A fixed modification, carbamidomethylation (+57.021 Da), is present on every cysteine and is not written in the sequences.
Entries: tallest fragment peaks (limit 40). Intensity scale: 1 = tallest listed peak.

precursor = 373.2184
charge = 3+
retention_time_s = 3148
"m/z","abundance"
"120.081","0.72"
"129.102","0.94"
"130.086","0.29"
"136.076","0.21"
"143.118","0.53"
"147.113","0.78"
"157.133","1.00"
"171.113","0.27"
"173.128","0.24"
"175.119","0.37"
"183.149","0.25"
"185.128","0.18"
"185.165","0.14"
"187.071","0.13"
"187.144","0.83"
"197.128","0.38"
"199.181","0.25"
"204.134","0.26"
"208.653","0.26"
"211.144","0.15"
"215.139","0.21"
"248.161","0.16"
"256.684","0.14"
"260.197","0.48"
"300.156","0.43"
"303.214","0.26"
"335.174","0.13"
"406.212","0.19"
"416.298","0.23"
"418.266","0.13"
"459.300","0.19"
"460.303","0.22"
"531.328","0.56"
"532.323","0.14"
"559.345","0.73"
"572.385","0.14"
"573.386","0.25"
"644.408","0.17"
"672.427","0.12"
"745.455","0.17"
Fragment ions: 531.33 -> y4, 175.12 -> y1, 208.65 -> y3++, 303.21 -> y2, 416.30 -> y3, 745.46 -> y6, 644.41 -> y5
Match: QLMTIDIKR
Assignment confidence: firm
Also possible: none close
Mass error: +0.8 ppm
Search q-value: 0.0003
Order taken from the database: Q1-M3

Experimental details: Proteins were cut into peptides with trypsin. Instrument: Orbitrap Exploris 480 (fragmentation by HCD).